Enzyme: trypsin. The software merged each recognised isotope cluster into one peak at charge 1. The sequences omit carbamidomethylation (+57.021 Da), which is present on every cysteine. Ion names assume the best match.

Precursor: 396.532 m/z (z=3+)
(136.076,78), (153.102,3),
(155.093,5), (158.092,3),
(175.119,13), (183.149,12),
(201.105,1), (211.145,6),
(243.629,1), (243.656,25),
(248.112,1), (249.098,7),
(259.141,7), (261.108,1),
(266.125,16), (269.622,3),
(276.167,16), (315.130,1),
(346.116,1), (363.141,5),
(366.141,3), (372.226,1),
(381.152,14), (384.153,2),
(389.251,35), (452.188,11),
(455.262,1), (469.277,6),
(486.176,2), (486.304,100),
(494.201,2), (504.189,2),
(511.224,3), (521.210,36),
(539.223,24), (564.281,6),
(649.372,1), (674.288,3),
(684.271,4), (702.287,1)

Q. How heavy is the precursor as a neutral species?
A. 1186.574 Da [(m/z − 1.00728) × 3].

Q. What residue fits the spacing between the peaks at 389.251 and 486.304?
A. Observed 97.053, residue mass 97.053, matched to proline (P).

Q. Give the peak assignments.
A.
- imm(Y), 136.076
- y1-NH3, 158.092
- y1, 175.119
- PL-CO internal, 183.149
- PL internal, 211.145
- y4^2, 243.656
- b2-H2O, 248.112
- b2-NH3, 249.098
- y2-NH3, 259.141
- b5-H2O^2, 261.108
- b2, 266.125
- y2, 276.167
- QDA internal, 315.130
- b3-H2O, 363.141
- y3-NH3, 372.226
- b3, 381.152
- y3, 389.251
- b4, 452.188
- y4-NH3, 469.277
- y4, 486.304
- a5, 511.224
- b5-H2O, 521.210
- b5, 539.223
- y5, 649.372
- a6, 674.288
- b6-H2O, 684.271
- b6, 702.287

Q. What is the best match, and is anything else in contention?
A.
1) HQDASYPLTR (prob. 99%)